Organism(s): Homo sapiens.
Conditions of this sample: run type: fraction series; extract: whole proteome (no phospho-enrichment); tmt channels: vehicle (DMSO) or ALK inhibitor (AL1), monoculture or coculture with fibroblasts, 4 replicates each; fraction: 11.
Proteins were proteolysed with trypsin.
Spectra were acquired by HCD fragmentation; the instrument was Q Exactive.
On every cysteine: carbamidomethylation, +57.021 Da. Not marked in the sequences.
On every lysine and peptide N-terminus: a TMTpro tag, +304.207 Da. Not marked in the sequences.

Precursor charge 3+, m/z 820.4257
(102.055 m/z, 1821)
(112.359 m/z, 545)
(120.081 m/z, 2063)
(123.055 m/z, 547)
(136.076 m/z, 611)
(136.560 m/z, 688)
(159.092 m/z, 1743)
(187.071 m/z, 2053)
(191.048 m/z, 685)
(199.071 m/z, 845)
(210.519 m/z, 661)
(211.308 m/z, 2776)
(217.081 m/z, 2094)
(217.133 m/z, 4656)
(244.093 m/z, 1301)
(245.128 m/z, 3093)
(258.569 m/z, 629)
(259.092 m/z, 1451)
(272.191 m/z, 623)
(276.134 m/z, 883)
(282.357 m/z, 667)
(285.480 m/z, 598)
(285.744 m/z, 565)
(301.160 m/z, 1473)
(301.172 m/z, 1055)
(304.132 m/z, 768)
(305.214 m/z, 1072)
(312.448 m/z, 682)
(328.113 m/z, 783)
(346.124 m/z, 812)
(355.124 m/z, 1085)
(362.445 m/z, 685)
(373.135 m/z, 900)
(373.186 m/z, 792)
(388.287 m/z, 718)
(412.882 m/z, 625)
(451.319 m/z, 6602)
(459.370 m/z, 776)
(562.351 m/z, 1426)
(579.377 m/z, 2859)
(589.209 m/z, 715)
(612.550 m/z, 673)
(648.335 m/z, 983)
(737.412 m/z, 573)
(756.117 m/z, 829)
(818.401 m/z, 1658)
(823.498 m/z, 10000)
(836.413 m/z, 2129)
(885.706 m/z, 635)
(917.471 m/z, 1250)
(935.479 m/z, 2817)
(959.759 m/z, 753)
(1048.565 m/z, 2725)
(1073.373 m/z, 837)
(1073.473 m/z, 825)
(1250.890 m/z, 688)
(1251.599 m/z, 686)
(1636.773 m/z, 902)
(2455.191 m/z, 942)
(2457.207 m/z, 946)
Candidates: {"PMDTSVLSEEGGEPFQK": 0.90}
Modified residues: only the fixed ones | Elemental formula: C95[13C]14H173N21[15N]4O36S | Calculated mass: 2458.2547 Da | Error: +0.2 ppm | Share of listed intensity explained: 67% | Bonds covered: 7 of 16 | Protein match: TP53-binding protein 1 (TP53BP1, Q12888) | Neutral mass: 2458.255 Da | Order not fixed by the main ion series: P1-D3, T4-S5, S8-E13, P14-F15
Assigned peaks:
451.319 → y1
579.377 → y2
823.498 → y4
648.335 → b3
836.413 → b5
935.479 → b6
1048.565 → b7
1636.773 → b13
562.351 → y2-NH3
818.401 → b5-H2O
917.471 → b6-H2O
187.071 → int EG
199.071 → int DT-H2O
217.081 → int DT
217.133 → int PF-CO
244.093 → int EGG
245.128 → int PF
259.092 → int EE
276.134 → int FQ
328.113 → int SEE-H2O
346.124 → int SEE
373.135 → int EEGG
373.186 → int PFQ
102.055 → immonium E
120.081 → immonium F
305.214 → cleaved tag